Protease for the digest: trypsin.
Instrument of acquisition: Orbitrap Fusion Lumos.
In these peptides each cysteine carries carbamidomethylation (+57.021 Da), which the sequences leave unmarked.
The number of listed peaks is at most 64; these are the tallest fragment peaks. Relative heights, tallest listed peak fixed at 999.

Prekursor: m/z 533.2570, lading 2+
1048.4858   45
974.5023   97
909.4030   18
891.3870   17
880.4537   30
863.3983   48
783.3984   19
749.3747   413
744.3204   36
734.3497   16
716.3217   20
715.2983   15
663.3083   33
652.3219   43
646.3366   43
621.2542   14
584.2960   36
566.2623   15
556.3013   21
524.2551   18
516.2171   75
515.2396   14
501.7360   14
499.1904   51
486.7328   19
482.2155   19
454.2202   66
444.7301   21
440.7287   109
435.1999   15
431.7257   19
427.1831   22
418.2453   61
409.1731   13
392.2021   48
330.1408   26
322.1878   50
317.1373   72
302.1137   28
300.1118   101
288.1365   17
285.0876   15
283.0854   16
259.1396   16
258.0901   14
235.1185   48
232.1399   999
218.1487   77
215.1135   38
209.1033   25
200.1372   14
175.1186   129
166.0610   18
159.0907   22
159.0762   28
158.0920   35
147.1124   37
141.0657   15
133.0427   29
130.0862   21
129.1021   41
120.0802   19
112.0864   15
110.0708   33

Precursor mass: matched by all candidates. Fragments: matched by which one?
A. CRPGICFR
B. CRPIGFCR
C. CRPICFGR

Final answer: A, CRPGICFR.

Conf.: 99%
Marked peaks:
m/z 175.12: y1
m/z 322.19: y2
m/z 482.22: y3
m/z 652.32: y5
m/z 749.37: y6
m/z 317.14: b2
m/z 584.30: b5
m/z 744.32: b6
m/z 891.39: b7
m/z 158.09: y1-NH3
m/z 444.73: y7-NH3²⁺
m/z 300.11: b2-NH3
m/z 133.04: a1
m/z 556.30: a5
m/z 863.40: a7
m/z 524.26: precursor-H2O²⁺
m/z 112.09: imm(R-NH3)
m/z 120.08: imm(F)